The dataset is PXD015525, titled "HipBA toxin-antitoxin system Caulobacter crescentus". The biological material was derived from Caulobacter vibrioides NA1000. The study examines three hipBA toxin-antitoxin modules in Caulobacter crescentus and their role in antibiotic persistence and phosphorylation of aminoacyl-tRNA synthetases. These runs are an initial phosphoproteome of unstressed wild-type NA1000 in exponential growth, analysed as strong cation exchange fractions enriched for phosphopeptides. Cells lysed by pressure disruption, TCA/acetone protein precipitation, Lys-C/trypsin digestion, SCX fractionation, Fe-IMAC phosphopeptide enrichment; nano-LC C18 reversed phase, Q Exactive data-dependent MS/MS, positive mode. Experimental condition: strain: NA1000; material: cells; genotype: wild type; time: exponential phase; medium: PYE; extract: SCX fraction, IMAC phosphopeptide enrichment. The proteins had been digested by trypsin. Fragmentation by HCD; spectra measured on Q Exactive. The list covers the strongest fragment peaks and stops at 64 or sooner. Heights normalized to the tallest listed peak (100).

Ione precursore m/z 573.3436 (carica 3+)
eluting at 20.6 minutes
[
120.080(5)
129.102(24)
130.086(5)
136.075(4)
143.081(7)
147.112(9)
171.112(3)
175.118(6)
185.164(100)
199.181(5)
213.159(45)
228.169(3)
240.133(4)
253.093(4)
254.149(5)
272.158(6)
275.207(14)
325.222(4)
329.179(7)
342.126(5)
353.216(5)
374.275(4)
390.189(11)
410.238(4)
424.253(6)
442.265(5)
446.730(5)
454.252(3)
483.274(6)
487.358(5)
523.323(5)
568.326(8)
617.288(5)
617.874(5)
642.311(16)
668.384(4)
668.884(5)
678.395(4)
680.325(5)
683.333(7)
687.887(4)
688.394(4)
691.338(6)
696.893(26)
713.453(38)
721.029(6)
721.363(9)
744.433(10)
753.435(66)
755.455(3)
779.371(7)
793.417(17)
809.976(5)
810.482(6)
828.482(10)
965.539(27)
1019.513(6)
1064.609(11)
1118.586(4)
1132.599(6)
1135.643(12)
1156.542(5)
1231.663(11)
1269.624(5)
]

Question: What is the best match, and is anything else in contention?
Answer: VILGTVAVHDPELVKK, probability 99%

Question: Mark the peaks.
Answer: y1-H2O at 129.102, y1-NH3 at 130.086, y1 at 147.112, int LG at 171.112, a2 at 185.164, b2 at 213.159, int VK at 228.169, int HD at 253.093, int LGT-H2O at 254.149, int LGT at 272.158, y2 at 275.207, int GTVA at 329.179, int DPE at 342.126, y3 at 374.275, y8^2+ at 483.274, y4 at 487.358, y10^2+ at 568.326, y12^2+ at 668.384, y12^2+ isotope at 668.884, y13-H2O^2+ at 687.887, y13-H2O^2+ isotope at 688.394, y13^2+ at 696.893, y6 at 713.453, y14-H2O^2+ at 744.433, y14^2+ at 753.435, y15^2+ at 809.976, y15^2+ isotope at 810.482, y7 at 828.482, y8 at 965.539, y9 at 1064.609, y10 at 1135.643, b12 at 1231.663

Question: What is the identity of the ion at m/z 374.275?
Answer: At m/z 374.275: y3, corresponding to the last 3 residues (VKK), charge 1+.

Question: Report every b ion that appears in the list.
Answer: b2 and b12.